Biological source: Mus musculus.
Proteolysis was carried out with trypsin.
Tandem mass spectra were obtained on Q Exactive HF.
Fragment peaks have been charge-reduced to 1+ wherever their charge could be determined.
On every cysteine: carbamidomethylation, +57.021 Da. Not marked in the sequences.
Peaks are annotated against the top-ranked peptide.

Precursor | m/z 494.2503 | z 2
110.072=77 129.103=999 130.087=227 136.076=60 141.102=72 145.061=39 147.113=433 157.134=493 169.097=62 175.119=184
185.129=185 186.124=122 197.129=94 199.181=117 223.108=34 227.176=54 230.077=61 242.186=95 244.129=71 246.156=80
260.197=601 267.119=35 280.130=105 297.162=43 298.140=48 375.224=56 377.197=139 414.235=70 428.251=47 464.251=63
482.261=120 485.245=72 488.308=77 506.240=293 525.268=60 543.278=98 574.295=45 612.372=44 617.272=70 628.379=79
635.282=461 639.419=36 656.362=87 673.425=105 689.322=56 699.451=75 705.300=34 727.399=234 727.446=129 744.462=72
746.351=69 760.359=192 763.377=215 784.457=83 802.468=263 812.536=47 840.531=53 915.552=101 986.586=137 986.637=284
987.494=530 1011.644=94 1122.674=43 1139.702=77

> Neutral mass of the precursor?
The calculation (m/z − 1.00728) × 2 returns 986.486 Da.

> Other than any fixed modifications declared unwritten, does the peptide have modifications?
Yes. Modification list: cyclisation to pyroglutamate on the N-terminus.

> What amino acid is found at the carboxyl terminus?
That is arginine (R).

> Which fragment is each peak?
{"y1 +R": 175.12, "y2 +A": 246.16, "y3 +M": 377.20, "y4 +E": 506.24, "y5 +E": 635.28, "y6 +K": 763.38, "b4": 482.26, "y5-H2O": 617.27, "y6-NH3": 746.35, "b4-H2O": 464.25, "a2": 197.13, "p-H2O++": 485.25, "p": 987.49}

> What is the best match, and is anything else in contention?
  [Gln->pyro-Glu]-QLKEEMAR: very strong

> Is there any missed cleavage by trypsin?
1; cleavage was missed after K3.

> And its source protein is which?
Peripherin (Prph, P15331), residues 371 to 378.